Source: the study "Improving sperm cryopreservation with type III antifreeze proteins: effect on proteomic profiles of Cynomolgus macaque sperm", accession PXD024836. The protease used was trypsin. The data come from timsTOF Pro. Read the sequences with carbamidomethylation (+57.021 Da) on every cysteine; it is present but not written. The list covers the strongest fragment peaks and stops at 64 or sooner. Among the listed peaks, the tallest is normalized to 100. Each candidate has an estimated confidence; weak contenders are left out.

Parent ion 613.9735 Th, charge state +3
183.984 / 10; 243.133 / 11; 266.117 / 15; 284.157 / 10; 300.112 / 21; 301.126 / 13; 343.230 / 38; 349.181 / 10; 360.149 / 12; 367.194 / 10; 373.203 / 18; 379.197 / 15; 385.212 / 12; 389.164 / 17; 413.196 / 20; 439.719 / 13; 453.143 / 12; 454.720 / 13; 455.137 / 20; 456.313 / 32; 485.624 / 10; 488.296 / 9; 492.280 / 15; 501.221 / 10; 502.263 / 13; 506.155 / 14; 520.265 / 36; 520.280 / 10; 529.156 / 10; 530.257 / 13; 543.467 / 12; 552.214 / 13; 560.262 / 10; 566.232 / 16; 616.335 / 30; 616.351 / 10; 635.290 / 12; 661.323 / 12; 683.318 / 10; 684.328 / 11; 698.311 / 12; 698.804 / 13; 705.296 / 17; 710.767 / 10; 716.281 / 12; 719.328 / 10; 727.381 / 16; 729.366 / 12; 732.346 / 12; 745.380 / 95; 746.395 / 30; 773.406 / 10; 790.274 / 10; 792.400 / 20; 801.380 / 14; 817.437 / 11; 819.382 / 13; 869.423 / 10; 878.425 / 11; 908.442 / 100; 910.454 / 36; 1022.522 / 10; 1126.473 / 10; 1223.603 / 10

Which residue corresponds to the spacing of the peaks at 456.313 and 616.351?
Here the gap is 160.038, a match for cysteine (C) with carbamidomethylation with its residue mass of 160.031.

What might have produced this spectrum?
LTSAFPDSLYECLPVK
Confidence in the match: 99%
Lower-ranked matches: none

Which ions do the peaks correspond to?
| m/z | ion |
|---|---|
| 284.157 | b3-H2O |
| 343.230 | y3 |
| 360.149 | int. FPD |
| 373.203 | b4 |
| 413.196 | int. PDSL |
| 454.720 | y7^2+ |
| 456.313 | y4 |
| 502.263 | b5-H2O |
| 520.280 | b5 |
| 616.351 | y5 |
| 705.296 | int. PDSLYE |
| 727.381 | y6-H2O |
| 732.346 | b7 |
| 745.380 | y6 |
| 801.380 | b8-H2O |
| 819.382 | b8 |
| 908.442 | y7 |
| 1223.603 | y10 |

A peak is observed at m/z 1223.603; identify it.
At m/z 1223.603 the ion is y10, which denotes the last 10 residues (DSLYECLPVK), charge 1+.